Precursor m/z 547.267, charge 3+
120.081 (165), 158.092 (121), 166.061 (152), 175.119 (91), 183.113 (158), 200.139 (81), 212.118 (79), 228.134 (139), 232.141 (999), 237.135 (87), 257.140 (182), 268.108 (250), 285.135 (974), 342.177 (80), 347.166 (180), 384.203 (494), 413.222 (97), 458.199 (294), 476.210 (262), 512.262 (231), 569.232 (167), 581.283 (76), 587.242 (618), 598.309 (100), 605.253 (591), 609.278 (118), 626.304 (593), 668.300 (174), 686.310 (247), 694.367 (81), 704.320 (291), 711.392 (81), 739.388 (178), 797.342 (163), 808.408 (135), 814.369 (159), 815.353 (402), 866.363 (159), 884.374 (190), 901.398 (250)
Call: FHVQNLSQVEQ[Ammonia-loss]DGR
Assignment confidence: 75%
Runners-up: something unlisted, probability 25%
Peak assignments:
120.081 165 immonium F
158.092 121 y1-NH3
166.061 152 none
175.119 91 y1
183.113 158 none
200.139 81 internal VQ-CO
212.118 79 none
228.134 139 internal VQ
232.141 999 y2
237.135 87 internal HV
257.140 182 a2
268.108 250 none
285.135 974 b2
342.177 80 internal VQN
347.166 180 y3
384.203 494 b3
413.222 97 none
458.199 294 y4
476.210 262 none
512.262 231 b4
569.232 167 y5-H2O
581.283 76 none
587.242 618 y5
598.309 100 a5
605.253 591 none
609.278 118 b5-NH3
626.304 593 b5
668.300 174 y6-H2O
686.310 247 y6
694.367 81 none
704.320 291 none
711.392 81 a6
739.388 178 b6
797.342 163 y7-NH3
808.408 135 b7-H2O
814.369 159 y7
815.353 402 none
866.363 159 none
884.374 190 y8-NH3
901.398 250 y8

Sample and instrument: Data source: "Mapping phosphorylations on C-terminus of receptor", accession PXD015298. Conditions of this sample: organism: Spodoptera frugiperda; extract: in-gel tryptic digest. Proteins were proteolysed with trypsin. Source instrument: Q Exactive HF. Processing: isotope clusters collapsed and converted to charge 1; other peaks left as measured.